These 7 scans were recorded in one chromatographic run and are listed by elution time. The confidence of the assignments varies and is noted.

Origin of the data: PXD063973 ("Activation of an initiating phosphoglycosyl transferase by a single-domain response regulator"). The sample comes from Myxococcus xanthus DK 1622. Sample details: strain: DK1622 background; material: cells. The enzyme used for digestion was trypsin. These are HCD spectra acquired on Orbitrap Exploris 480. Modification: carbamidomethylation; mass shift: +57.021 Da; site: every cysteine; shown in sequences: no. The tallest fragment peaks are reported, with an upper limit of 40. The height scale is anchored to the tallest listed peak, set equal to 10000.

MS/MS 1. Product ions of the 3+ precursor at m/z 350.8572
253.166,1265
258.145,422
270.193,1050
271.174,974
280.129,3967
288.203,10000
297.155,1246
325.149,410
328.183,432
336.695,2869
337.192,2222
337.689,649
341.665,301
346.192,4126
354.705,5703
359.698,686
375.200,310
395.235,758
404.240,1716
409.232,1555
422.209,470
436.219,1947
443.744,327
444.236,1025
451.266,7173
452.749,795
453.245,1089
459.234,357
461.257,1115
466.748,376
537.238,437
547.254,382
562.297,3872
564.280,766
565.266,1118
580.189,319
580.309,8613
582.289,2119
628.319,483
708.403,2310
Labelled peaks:
mz,ion
258.145,internal KE
270.193,y2-H2O
271.174,y2-NH3
288.203,y2
325.149,b3-H2O
346.192,y5-NH3++
354.705,y5++
395.235,y6-H2O++
404.240,y6++
451.266,y3
452.749,y7-NH3++
453.245,b4-H2O
461.257,y7++
562.297,y4-H2O
580.309,y4
582.289,b5-H2O
708.403,y5
Candidate: ENVKEYLR
Chance of being right: 99%

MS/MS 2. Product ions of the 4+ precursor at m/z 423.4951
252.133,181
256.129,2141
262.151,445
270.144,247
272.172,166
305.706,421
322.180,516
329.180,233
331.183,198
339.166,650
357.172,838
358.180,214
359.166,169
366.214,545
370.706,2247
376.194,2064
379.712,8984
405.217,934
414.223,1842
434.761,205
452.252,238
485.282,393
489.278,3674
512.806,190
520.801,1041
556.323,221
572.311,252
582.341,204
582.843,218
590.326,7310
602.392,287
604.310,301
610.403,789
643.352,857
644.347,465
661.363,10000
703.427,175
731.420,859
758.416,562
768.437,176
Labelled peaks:
mz,ion
272.172,y2
305.706,y5++
610.403,y5
Candidate: TVTHGQGTTVVPLKPR
Chance of being right: 60%

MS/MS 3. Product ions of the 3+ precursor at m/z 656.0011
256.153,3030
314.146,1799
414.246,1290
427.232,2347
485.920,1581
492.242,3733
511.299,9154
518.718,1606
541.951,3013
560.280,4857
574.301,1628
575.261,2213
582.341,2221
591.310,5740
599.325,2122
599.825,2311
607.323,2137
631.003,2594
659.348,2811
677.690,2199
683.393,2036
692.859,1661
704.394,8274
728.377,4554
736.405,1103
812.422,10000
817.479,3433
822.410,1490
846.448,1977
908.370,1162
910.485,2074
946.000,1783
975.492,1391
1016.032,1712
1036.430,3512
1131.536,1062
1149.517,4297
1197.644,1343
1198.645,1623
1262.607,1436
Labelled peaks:
mz,ion
492.242,y4
518.718,b8++
575.261,b9++
591.310,y5
704.394,y6
817.479,y7
908.370,b7
1036.430,b8
1149.517,b9
1262.607,b10
Candidate: ETYRQDDQLILVTTDR
Chance of being right: 90%
Looks chimeric with: RGQGPETTIVHHAAPAPVAASVGVEYTAPAAPR (5+), giving y4 414.246, y5 511.299, y8 846.448, y9 975.492

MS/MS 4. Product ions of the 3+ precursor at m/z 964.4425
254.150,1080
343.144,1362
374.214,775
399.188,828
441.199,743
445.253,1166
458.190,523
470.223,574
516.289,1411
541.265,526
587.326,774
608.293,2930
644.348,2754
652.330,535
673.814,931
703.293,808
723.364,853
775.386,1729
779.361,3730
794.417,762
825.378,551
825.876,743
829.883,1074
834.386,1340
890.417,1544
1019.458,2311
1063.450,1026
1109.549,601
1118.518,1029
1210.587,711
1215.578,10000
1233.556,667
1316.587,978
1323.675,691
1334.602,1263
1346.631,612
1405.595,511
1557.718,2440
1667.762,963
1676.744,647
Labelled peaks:
mz,ion
254.150,b3-H2O
343.144,internal PNM
374.214,y3
399.188,internal PTAE
441.199,internal PVED
445.253,y4
470.223,internal PTAEA
516.289,y5
541.265,internal PTAEAA
587.326,y6
608.293,y12++
644.348,y7
652.330,b7-H2O
673.814,y13++
723.364,b8-H2O
775.386,y8
779.361,y15++
829.883,y16++
890.417,y9
1019.458,y10
1118.518,y11
1215.578,y12
1233.556,b13
1316.587,b14-H2O
1334.602,b14
1346.631,y13
1557.718,y15
1676.744,b17
Candidate: ATVPTAEAAGCGFTPNMPVEDMGAAAQAR
Chance of being right: 90%

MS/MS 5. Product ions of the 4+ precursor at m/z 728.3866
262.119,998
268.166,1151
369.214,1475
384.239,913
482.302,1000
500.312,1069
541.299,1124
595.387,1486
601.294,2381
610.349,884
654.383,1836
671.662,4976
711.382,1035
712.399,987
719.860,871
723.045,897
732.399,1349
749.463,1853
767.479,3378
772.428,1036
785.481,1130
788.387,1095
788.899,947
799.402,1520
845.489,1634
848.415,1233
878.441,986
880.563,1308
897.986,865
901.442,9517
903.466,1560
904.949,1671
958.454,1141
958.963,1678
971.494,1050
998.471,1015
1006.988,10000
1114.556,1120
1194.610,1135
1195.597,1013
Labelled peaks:
mz,ion
482.302,b5-H2O
500.312,b5
595.387,b6-H2O
601.294,y16+++
671.662,y18+++
767.479,b8-H2O
785.481,b8
788.387,y14++
880.563,b9-H2O
901.442,y16++
958.454,y17++
958.963,y17++ 13C
998.471,y18-NH3++
1006.988,y18++
Candidate: LLTATLATLPNPELSEADKDEKIELGE
Chance of being right: 60%

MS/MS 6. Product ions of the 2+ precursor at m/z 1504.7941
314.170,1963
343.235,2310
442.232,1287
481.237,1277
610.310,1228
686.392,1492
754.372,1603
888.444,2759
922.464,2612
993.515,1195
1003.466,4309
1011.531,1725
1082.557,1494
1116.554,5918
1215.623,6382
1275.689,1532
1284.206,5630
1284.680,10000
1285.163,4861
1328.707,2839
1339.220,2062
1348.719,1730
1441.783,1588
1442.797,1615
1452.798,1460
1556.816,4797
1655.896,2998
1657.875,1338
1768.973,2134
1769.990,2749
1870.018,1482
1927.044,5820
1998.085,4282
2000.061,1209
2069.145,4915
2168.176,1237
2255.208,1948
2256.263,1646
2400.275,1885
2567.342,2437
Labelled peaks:
mz,ion
314.170,b3
343.235,y3
442.232,b4
610.310,b6
686.392,y6
754.372,b8
888.444,y8
922.464,b10-H2O
993.515,b11-H2O
1003.466,y9
1011.531,b11
1082.557,b12
1116.554,y10
1215.623,y11
1275.689,y26-NH3++
1284.206,y26++
1328.707,y12
1339.220,y27-H2O++
1441.783,y13
1442.797,y13 13C
1452.798,b16
1556.816,y14
1655.896,y15
1768.973,y16
1769.990,y16 13C
1870.018,y17
1927.044,y18
1998.085,y19
2069.145,y20
2168.176,y21
2255.208,y22
2567.342,y26
Candidate: DVVQPAGSSVAAGTLVDLIVLDSDTNQPVK
Chance of being right: 99%

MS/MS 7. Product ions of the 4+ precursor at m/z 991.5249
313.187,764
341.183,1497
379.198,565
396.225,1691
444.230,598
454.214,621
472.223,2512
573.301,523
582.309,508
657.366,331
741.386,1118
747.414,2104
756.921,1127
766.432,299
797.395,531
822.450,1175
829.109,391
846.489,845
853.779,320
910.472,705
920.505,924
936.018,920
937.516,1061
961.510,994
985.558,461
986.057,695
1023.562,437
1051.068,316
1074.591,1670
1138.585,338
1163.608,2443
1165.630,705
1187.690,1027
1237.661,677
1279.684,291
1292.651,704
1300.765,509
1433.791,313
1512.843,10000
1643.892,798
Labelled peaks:
mz,ion
573.301,y5
582.309,y11++
657.366,b13-H2O++
741.386,y7
822.450,y8-H2O
936.018,b18++
937.516,y9
985.558,b19++
986.057,b19++ 13C
1051.068,b20++
1163.608,y11
1279.684,b25++
1292.651,y12
Candidate: LPLVIGLEQGHSSTPLLDVMLDTAGIEPEPVPAPTEAR
Chance of being right: 60%